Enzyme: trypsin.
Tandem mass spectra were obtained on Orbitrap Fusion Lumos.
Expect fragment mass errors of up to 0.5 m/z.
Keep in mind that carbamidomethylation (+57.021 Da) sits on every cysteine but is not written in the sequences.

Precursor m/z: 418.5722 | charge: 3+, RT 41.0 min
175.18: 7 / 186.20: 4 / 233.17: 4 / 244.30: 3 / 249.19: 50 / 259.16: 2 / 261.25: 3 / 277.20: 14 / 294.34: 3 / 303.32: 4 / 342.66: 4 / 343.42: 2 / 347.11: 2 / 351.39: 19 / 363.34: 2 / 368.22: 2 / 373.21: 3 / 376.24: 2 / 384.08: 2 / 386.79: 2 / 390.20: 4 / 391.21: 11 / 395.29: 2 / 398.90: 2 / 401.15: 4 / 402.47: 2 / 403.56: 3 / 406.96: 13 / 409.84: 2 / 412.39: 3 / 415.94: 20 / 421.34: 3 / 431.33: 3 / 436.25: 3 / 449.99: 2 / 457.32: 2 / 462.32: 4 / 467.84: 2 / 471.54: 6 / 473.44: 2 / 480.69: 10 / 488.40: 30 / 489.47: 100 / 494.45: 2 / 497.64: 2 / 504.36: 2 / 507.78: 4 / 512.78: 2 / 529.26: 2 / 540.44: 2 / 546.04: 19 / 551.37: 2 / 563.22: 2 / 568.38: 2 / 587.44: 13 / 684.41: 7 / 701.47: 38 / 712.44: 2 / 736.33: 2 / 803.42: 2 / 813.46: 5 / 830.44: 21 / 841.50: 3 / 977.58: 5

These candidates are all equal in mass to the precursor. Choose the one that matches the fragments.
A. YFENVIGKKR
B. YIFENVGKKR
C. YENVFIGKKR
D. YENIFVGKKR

The answer is B, YIFENVGKKR.

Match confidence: 99%
Peak labels: 175.18 (y1), 249.19 (a2), 277.20 (b2), 294.34 (y5++), 303.32 (y2), 351.39 (y6++), 406.96 (y7-H2O++), 412.39 (b7++), 415.94 (y7++), 431.33 (y3), 480.69 (y8-H2O++ or y8-NH3++), 488.40 (y4), 489.47 (y8++), 540.44 (b9++), 546.04 (y9++), 587.44 (y5), 684.41 (y6-NH3), 701.47 (y6), 813.46 (y7-NH3), 830.44 (y7), 977.58 (y8)